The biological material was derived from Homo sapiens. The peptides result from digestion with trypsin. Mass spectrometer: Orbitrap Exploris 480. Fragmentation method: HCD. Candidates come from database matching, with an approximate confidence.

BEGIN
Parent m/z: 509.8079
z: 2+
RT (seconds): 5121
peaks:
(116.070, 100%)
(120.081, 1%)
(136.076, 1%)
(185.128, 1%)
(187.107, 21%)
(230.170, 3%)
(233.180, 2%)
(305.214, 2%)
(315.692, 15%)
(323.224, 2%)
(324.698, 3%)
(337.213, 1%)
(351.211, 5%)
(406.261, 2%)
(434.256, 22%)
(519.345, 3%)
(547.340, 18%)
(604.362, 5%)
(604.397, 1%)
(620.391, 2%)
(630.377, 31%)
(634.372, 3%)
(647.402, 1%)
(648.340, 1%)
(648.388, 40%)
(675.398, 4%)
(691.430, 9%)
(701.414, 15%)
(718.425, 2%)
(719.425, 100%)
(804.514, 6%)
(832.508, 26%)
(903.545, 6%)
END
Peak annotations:
y1 116.070
b4 719.425
b3 648.388
b3-18 630.377
b5 832.508
b1 434.256
y2 187.107
b2 547.340
b4-18 701.414
a4 691.430
a5 804.514
b6 903.545
a2 519.345
cleaved tag 305.214
a1 406.261
a3 620.391
AL internal 185.128
Assignment: (tmtpro)-EITALAP
Confidence: 0.99
Molecular formula: C40[13C]7H80N8[15N]2O14
Mass error: -1.8 ppm
Matched intensity: 88%
Neutral mass: 1017.601 Da
Cleavage: one end was not made by the enzyme